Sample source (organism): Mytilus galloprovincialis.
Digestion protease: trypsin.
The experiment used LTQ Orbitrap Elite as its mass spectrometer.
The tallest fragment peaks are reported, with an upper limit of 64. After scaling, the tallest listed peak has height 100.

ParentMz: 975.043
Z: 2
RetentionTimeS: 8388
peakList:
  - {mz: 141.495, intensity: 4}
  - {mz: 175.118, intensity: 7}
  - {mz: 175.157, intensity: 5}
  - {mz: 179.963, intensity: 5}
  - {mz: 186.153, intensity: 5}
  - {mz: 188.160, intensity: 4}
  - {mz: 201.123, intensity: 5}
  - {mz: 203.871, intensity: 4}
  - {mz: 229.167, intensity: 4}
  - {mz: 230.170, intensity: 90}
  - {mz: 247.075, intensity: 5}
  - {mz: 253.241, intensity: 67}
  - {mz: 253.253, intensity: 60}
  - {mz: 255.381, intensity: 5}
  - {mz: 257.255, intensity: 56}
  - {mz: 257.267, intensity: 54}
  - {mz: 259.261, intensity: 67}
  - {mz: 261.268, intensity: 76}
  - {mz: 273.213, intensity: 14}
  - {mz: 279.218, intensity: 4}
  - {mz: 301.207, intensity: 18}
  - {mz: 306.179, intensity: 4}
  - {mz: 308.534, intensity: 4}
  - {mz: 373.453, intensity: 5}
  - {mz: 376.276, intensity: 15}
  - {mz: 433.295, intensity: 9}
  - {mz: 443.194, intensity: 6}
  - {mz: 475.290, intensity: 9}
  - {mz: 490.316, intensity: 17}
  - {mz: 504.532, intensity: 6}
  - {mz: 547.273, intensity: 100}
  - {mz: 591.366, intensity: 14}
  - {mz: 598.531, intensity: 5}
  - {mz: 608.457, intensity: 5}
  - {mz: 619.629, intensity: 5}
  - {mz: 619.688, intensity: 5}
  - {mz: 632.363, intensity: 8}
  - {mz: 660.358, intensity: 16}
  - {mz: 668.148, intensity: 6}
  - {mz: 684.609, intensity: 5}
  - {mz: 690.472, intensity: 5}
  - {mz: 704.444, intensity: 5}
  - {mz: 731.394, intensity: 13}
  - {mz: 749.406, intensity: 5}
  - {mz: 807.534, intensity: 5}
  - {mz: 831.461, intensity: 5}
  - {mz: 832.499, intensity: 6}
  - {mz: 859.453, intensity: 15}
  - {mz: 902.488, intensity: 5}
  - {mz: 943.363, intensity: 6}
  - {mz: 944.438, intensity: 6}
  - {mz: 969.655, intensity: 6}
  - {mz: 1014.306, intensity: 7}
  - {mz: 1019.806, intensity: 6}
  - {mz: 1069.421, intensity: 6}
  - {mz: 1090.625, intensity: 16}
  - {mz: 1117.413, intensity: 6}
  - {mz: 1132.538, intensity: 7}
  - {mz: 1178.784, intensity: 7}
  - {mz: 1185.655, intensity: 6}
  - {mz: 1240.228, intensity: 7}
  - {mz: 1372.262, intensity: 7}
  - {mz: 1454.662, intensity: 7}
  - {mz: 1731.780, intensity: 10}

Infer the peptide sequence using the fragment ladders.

Converting the precursor at m/z 975.043 (2+) to neutral mass gives 1948.071 Da.

y ladder (C-terminus first), start = water + proton (19.018):
y1 376.276: +357.258 = K(+229.16)
y2 433.295: +57.019 = G
y3 490.316: +57.021 = G
y4 591.366: +101.050 = T
y5 704.444: +113.078 = L/I
y ion 1090.625: +386.181 = an open gap
Last y ion to whole peptide (MH+): 858.45 = an open gap

Here is the b series, read from the N-terminus and starting from a proton (1.007):
b1 301.207: +300.200 = A with the terminal +229.16
b3 547.273: +246.066 = a mass that would fit D + M
b4 660.358: +113.085 = L/I
b5 731.394: +71.036 = A
b6 859.453: +128.059 = Q
b ion 1132.538: +273.085 = an open gap

Between the cleavages of b 1132.538 and y 704.444, by the precursor mass: 113.10 = L/I

From these steps alone: [TMT6plex]-A(246.066 Da)LAQ(273.085 Da)LLTGGK[TMT6plex]. Leu and Ile weigh the same, so both are written L.

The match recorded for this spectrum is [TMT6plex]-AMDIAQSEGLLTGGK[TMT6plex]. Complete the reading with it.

246.066 = MD (calculated 246.067)
273.085 = SEG (calculated 273.096)
Whole peptide: calculated 1948.071 Da, measured 1948.071.

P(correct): 0.99
Ion assignments: intact tag (230.170), a1 (273.213), b1 (301.207), y1 (376.276), y2 (433.295), y3 (490.316), b3 (547.273), y4 (591.366), a4 (632.363), b4 (660.358), y5 (704.444), b5 (731.394), a6 (831.461), b6 (859.453), y9 (1090.625), b9 (1132.538)